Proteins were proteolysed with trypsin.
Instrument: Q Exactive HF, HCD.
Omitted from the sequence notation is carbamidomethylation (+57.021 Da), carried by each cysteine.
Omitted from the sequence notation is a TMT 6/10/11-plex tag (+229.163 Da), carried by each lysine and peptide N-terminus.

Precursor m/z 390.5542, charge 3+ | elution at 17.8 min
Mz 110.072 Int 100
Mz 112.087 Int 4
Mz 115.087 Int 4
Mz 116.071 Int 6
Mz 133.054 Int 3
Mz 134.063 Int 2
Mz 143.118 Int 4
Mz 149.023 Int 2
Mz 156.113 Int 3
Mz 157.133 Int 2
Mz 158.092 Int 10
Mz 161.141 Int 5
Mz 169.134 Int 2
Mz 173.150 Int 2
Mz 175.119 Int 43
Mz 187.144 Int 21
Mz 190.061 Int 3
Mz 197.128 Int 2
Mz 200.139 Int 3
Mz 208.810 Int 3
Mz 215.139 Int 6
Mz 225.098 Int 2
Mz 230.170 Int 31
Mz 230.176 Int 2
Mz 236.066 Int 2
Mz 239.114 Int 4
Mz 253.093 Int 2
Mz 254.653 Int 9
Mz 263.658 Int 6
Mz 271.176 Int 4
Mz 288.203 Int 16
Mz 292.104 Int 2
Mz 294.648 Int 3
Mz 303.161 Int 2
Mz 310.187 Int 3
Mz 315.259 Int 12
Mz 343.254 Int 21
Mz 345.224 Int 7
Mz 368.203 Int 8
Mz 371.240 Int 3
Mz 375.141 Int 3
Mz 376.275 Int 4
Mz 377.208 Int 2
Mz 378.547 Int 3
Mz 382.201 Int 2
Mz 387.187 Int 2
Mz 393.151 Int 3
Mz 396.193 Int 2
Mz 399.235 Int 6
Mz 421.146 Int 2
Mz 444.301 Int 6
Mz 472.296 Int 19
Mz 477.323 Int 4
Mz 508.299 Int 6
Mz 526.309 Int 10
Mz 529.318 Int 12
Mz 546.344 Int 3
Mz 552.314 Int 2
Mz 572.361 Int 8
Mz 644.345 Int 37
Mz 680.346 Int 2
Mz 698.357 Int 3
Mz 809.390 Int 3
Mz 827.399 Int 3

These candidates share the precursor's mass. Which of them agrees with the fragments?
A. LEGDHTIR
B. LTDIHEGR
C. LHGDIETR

Select A (LEGDHTIR). Matched ions (b and y): 10 for A, 4 for B and 3 for C.

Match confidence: 99%
Peak identities: 110.072 [H immonium], 112.087 [R-NH3 immonium], 158.092 [y1-NH3], 175.119 [y1], 187.144 [internal TI-CO], 197.128 [internal TI-H2O], 215.139 [internal TI], 225.098 [internal DH-CO], 230.170 [tag ion], 239.114 [internal HT], 253.093 [internal DH], 254.653 [y4-H2O^2], 263.658 [y4^2], 271.176 [y2-NH3], 288.203 [y2], 315.259 [a1], 343.254 [b1], 371.240 [y3-H2O], 382.201 [b5-H2O^2], 444.301 [a2], 472.296 [b2], 508.299 [y4-H2O], 526.309 [y4], 529.318 [b3], 644.345 [b4], 680.346 [y6-H2O], 698.357 [y6], 809.390 [y7-H2O], 827.399 [y7]